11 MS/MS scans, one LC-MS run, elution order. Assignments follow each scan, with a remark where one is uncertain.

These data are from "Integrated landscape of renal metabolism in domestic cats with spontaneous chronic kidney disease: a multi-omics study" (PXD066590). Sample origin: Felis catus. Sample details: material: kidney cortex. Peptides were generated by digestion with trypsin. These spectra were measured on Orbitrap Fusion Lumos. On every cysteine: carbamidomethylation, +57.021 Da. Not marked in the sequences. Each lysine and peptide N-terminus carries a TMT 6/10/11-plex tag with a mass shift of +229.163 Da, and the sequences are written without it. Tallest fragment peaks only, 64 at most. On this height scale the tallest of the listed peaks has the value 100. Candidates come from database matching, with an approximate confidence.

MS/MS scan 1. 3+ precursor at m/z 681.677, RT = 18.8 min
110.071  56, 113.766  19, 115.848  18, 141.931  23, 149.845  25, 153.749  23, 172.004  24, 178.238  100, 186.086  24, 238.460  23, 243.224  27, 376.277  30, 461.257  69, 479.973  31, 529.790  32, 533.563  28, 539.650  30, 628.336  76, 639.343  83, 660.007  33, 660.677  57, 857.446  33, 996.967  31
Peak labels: 110.071: imm H, 376.277: y1, 461.257: b8 2+, 529.790: b9 2+
First choice: AAVAAGNHHADM[Oxidation]EM[Oxidation]K
Est. probability: 0.60
Competing matches: other 0.40

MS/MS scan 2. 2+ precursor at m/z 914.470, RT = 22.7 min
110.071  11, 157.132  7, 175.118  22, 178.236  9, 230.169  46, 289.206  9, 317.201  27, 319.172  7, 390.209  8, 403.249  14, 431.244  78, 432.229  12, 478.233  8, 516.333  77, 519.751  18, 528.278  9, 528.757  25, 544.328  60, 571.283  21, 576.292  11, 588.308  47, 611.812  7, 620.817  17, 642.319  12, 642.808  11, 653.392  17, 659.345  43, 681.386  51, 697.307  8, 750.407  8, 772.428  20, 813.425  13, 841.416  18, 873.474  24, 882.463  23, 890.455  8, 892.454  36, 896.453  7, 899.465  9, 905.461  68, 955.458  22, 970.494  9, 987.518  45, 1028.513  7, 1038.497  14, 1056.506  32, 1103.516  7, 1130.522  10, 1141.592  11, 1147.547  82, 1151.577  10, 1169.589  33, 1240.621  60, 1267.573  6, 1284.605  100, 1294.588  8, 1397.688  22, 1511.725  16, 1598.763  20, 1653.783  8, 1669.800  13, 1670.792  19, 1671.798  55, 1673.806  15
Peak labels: 110.071: imm H, 175.118: y1, 230.169: cleaved tag, 289.206: a1, 317.201: b1, 319.172: y3, 390.209: y4, 403.249: a2, 431.244: b2, 516.333: a3, 519.751: b7-H2O 2+, 528.757: b7 2+, 544.328: b3, 571.283: y6-NH3, 576.292: b8-H2O 2+, 588.308: y6, 611.812: b9-H2O 2+, 620.817: b9 2+, 642.319: y7-NH3, 642.808: y12 2+, 653.392: a4, 659.345: y7, 681.386: b4, 772.428: y8, 813.425: a5, 841.416: b5, 873.474: y9, 905.461: precursor-H2O 2+, 955.458: b6, 970.494: y10-NH3, 987.518: y10, 1028.513: a7, 1038.497: b7-H2O, 1056.506: b7, 1130.522: y11-NH3, 1141.592: a8, 1147.547: y11, 1151.577: b8-H2O, 1169.589: b8, 1240.621: b9, 1267.573: y12-NH3, 1284.605: y12, 1397.688: y13, 1511.725: y14
First choice: SNIHCNTIAPTAGSR
Est. probability: 0.99

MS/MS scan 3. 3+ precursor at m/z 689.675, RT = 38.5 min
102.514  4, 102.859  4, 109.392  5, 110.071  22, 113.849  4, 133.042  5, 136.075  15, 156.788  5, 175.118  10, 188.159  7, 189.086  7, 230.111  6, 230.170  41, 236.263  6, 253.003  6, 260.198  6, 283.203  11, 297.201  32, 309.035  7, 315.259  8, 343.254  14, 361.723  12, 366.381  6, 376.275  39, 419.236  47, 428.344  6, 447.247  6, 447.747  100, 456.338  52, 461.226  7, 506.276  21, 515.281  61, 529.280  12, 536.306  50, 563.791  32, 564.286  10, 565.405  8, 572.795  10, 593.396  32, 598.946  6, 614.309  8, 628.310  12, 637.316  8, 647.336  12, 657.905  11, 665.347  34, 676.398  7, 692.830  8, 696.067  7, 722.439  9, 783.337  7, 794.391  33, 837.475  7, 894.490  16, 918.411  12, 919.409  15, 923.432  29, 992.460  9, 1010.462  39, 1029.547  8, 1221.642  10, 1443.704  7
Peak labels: 110.071: imm H, 133.042: imm C(cam), 136.075: imm Y, 230.170: cleaved tag, 297.201: b3 2+, 315.259: a1, 343.254: b1, 361.723: b4 2+, 376.275: y1, 419.236: b5 2+, 428.344: a2, 447.747: b6 2+, 456.338: b2, 529.280: b7 2+, 536.306: y2, 563.791: b8-H2O 2+, 565.405: a3, 572.795: b8 2+, 593.396: b3, 628.310: b9-H2O 2+, 637.316: b9 2+, 647.336: y3-H2O, 665.347: y3, 692.830: b10-H2O 2+, 722.439: b4, 794.391: y4, 894.490: b6, 923.432: y5, 992.460: y6-H2O, 1010.462: y6
First choice: IIHEDGYSEEECK
Est. probability: 0.99

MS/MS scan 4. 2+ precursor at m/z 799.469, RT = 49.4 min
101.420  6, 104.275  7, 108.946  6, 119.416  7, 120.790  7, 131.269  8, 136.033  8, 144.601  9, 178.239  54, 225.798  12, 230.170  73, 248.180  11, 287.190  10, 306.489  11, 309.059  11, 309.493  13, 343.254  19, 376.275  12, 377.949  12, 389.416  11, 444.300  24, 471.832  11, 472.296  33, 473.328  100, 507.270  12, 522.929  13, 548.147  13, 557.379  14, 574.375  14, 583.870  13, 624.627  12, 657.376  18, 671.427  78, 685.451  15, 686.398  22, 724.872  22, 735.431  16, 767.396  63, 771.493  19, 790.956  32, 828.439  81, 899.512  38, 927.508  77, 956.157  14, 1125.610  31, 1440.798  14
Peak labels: 230.170: cleaved tag, 343.254: b1, 376.275: y1, 444.300: a2, 472.296: b2, 473.328: y2, 574.375: y3, 657.376: b4, 671.427: y4, 790.956: precursor-NH3 2+, 828.439: b6, 899.512: a7, 927.508: b7, 1125.610: b9
First choice: LEGQGNVPTPK
Est. probability: 0.99

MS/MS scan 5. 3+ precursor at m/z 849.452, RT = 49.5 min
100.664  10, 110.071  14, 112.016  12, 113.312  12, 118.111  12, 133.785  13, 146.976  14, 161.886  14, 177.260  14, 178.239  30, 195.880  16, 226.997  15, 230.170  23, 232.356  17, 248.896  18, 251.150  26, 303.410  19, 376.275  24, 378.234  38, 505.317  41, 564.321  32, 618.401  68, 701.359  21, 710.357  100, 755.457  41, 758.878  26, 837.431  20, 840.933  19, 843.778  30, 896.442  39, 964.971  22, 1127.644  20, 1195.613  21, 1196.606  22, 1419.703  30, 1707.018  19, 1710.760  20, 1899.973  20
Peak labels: 110.071: imm H, 230.170: cleaved tag, 251.150: int. HL, 376.275: y1, 378.234: y4 2+, 505.317: y2, 564.321: y7 2+, 618.401: y3, 701.359: b10-H2O 2+, 710.357: b10 2+, 755.457: y4, 758.878: b11 2+, 843.778: precursor-NH3 3+, 896.442: b13 2+, 964.971: b14 2+, 1127.644: y7, 1419.703: b10
First choice: KDEESGGGSNPFQHLEK
Est. probability: 0.90

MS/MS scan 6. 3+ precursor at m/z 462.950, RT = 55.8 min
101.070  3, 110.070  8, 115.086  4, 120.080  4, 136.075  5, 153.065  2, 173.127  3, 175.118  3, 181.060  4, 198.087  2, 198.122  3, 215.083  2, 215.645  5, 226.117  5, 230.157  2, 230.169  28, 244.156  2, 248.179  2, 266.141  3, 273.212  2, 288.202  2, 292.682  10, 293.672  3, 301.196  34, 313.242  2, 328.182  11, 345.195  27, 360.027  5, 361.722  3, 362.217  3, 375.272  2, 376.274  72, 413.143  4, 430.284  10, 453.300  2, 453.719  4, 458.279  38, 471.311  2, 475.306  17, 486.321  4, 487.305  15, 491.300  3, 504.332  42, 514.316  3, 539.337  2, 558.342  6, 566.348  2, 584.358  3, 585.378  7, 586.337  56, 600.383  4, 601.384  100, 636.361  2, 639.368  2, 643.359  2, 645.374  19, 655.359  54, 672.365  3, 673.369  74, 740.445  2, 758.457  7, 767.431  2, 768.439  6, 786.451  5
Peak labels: 101.070: imm Q, 198.122: int. PQ-CO, 226.117: int. PQ, 230.169: cleaved tag, 244.156: y2-NH3 2+, 292.682: y3-NH3 2+, 301.196: y3 2+, 345.195: b1, 376.274: y1, 430.284: a2, 458.279: b2, 486.321: y2-H2O, 487.305: y2-NH3, 504.332: y2, 558.342: a3, 584.358: y3-NH3, 586.337: b3, 601.384: y3, 645.374: a4, 655.359: b4-H2O, 673.369: b4, 758.457: a5, 768.439: b5-H2O, 786.451: b5
First choice: DIQSLPQK
Est. probability: 0.99

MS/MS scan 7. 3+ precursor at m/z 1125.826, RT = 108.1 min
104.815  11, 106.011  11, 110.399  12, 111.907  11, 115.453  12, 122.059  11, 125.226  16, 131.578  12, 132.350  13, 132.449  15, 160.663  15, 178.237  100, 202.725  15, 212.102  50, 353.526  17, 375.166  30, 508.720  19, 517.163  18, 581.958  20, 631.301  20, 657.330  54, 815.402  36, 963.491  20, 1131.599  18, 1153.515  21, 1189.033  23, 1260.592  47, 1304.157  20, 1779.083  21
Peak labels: 657.330: y5, 815.402: y7, 1260.592: y11
First choice: DGPMCM[Oxidation]VDNQGGAPNYYPNSFSAPQEQR
Est. probability: 0.35
Competing matches: DGPM[Oxidation]CMVDNQGGAPNYYPNSFSAPQEQR 0.25; other 0.40

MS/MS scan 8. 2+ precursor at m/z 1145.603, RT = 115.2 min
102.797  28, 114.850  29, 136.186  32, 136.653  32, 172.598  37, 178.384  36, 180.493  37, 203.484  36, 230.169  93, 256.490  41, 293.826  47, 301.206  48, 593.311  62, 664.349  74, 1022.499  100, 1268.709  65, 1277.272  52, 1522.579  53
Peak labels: 230.169: cleaved tag, 301.206: b1, 593.311: b3, 664.349: b4, 1022.499: b7, 1268.709: y8
First choice: AYEAQTEPVLEYYQK
Est. probability: 0.90

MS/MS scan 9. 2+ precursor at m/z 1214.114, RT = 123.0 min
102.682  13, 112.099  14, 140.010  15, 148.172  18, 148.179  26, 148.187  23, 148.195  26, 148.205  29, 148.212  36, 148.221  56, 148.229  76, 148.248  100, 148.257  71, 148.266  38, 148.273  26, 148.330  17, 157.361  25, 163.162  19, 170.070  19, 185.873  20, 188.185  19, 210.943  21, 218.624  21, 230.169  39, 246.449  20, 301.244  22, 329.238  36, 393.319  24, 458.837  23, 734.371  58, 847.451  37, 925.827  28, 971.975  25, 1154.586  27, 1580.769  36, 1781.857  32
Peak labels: 230.169: cleaved tag, 301.244: a1, 329.238: b1, 734.371: b5, 847.451: b6, 1154.586: y10, 1580.769: y14
First choice: VCGTSLPNSQLSSGEVMYLR
Est. probability: 0.60
Competing matches: other 0.40

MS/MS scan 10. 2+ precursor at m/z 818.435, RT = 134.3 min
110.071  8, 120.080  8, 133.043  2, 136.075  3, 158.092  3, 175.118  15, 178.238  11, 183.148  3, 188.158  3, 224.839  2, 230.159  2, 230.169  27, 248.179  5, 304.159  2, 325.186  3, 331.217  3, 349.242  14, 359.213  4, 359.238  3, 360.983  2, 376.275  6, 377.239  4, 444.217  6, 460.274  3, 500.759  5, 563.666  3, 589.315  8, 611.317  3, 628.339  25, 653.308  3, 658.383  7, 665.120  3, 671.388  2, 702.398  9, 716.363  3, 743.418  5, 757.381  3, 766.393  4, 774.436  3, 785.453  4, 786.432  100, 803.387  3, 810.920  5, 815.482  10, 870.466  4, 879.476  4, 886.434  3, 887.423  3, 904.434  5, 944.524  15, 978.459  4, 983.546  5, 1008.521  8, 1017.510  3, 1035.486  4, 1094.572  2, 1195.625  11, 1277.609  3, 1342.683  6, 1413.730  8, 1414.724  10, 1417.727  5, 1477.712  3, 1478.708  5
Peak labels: 120.080: imm F, 158.092: y1-NH3, 175.118: y1, 230.169: cleaved tag, 304.159: y2, 325.186: int. PLN, 349.242: a1, 377.239: b1, 460.274: b2-CH4SO, 589.315: b3-CH4SO, 611.317: y5-NH3, 628.339: y5, 653.308: b3, 702.398: b4-CH4SO, 757.381: y6, 766.393: b4, 786.432: precursor-CH4SO 2+, 815.482: b5-CH4SO, 870.466: y7, 879.476: b5, 944.524: b6-CH4SO, 983.546: y8, 1008.521: b6, 1094.572: y9-H2O, 1195.625: y10-CH4SO
First choice: FM[Oxidation]ELLEPLNER
Est. probability: 0.99

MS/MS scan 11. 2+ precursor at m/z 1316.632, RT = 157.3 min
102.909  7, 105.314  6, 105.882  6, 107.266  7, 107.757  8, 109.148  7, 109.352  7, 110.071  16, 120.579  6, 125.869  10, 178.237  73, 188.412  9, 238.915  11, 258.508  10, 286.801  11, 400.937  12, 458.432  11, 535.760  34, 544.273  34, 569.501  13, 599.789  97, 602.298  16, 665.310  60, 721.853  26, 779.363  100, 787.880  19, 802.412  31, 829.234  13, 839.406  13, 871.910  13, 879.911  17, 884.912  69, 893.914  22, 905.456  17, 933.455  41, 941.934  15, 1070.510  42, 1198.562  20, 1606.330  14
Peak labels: 110.071: imm H, 602.298: b3, 721.853: b10 2+, 779.363: b11 2+, 802.412: b5, 884.912: b13-H2O 2+, 893.914: b13 2+, 905.456: a6, 933.455: b6, 941.934: b14-NH3 2+, 1070.510: b7, 1198.562: b8
First choice: EENLSMHQMLDQTLLELNNM
Est. probability: 0.90